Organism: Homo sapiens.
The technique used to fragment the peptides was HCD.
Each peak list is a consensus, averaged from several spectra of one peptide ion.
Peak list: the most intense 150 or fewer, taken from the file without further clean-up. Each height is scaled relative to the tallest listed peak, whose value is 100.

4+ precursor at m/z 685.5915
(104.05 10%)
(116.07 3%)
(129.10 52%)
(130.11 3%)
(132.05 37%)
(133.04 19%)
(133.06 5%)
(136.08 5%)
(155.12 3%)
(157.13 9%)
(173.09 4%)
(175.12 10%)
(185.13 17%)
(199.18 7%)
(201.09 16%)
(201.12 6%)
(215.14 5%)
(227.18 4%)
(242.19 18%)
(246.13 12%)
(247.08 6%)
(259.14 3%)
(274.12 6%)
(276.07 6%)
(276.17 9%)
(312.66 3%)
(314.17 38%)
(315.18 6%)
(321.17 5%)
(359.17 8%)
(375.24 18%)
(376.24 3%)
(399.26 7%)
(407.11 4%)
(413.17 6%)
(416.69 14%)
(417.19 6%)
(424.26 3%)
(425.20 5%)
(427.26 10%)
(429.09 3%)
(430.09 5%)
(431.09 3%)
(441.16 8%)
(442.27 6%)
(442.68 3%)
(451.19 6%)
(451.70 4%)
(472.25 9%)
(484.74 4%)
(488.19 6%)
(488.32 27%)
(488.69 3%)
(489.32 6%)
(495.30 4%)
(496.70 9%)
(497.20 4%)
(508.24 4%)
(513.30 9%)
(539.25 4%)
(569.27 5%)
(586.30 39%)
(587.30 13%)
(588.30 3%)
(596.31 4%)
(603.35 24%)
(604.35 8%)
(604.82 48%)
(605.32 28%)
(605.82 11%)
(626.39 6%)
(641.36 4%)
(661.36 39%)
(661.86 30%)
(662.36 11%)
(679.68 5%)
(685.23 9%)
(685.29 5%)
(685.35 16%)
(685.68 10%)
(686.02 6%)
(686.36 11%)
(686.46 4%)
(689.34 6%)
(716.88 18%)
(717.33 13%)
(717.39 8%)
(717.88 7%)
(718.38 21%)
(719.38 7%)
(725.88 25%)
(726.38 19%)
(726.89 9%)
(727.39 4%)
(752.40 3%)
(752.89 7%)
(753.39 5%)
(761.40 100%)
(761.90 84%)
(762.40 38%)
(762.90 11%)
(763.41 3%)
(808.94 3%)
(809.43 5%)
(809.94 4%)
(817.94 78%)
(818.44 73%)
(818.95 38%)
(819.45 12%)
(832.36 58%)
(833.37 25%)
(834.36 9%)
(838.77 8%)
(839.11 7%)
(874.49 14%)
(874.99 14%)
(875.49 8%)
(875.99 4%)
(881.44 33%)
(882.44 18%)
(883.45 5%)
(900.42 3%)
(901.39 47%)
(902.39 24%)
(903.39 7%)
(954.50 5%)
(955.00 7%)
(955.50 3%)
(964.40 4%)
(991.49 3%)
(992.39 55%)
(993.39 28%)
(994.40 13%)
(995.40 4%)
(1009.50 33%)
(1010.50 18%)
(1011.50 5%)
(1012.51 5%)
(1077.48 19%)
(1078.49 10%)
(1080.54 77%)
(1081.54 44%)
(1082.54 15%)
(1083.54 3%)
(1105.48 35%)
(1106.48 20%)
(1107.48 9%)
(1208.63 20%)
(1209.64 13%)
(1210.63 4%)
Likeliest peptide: SRDLNMDC(cam)IIAEIKAQYDDIVTR
Posterior probability: 99%
Elemental formula: C115H191N33O40S2; Matched intensity: 83%; Bond coverage: 20 of 22; Order not fixed by the main ion series: S1-D3
Fragment ions: M immonium = 104.05, C(cam) immonium = 133.04, Y immonium = 136.08, int(IA-CO) = 157.13, int(AE-CO) = 173.09, y1 = 175.12, int(IA) = 185.13, int(II-CO) = 199.18, int(AE) = 201.09, int(VT) = 201.12, int(II) = 227.18, int(IK) = 242.19, int(C(cam)I-CO) = 246.13, int(MD) = 247.08, y2-NH3 = 259.14, int(C(cam)I) = 274.12, int(DC(cam)) = 276.07, y2 = 276.17, int(IAE) = 314.17, int(IAE) isotope = 315.18, b3 = 359.17, y3 = 375.24, y3 isotope = 376.24, int(MDC(cam)) = 407.11, b7++ = 416.69, b7++ isotope = 417.19, int(IIAE) = 427.26, int(AEIK) = 442.27, b4 = 472.25, b8-NH3++ = 488.19, y4 = 488.32, b8-NH3++ isotope = 488.69, y4 isotope = 489.32, b8++ = 496.70, b8++ isotope = 497.20, b5-NH3 = 569.27, b5 = 586.30, b5 isotope = 587.30, b5 2nd isotope = 588.30, y10-NH3++ = 596.31, y5 = 603.35, y5 isotope = 604.35, y10++ = 604.82, y10++ isotope = 605.32, y10++ 2nd isotope = 605.82, y11++ = 661.36, y11++ isotope = 661.86, y11++ 2nd isotope = 662.36, a6 = 689.34, y12-H2O++ = 716.88, b6 = 717.33, y12-H2O++ isotope = 717.39, y12-H2O++ 2nd isotope = 717.88, y6 = 718.38, y6 isotope = 719.38, y12++ = 725.88, y12++ isotope = 726.38, y12++ 2nd isotope = 726.89, y12++ 3rd isotope = 727.39, y13-H2O++ = 752.40, y13-NH3++ = 752.89, y13-NH3++ isotope = 753.39, y13++ = 761.40, y13++ isotope = 761.90, y13++ 2nd isotope = 762.40, y13++ 3rd isotope = 762.90, y14-H2O++ = 808.94, y14-NH3++ = 809.43, y14-NH3++ isotope = 809.94, y14++ = 817.94, y14++ isotope = 818.44, y14++ 2nd isotope = 818.95, y14++ 3rd isotope = 819.45, b7 = 832.36, b7 isotope = 833.37, b7 2nd isotope = 834.36, y15++ = 874.49, y15++ isotope = 874.99, y15++ 2nd isotope = 875.49, y15++ 3rd isotope = 875.99, y7 = 881.44, y7 isotope = 882.44, y7 2nd isotope = 883.45, y16++ = 954.50, y16++ isotope = 955.00, y16++ 2nd isotope = 955.50, a8 = 964.40, y8-H2O = 991.49, b8 = 992.39, b8 isotope = 993.39, b8 2nd isotope = 994.40, b8 3rd isotope = 995.40, y8 = 1009.50, y8 isotope = 1010.50, y8 2nd isotope = 1011.50, y8 3rd isotope = 1012.51, a9 = 1077.48, a9 isotope = 1078.49, y9 = 1080.54, y9 isotope = 1081.54, y9 2nd isotope = 1082.54, y9 3rd isotope = 1083.54, b9 = 1105.48, b9 isotope = 1106.48, b9 2nd isotope = 1107.48, y10 = 1208.63, y10 isotope = 1209.64, y10 2nd isotope = 1210.63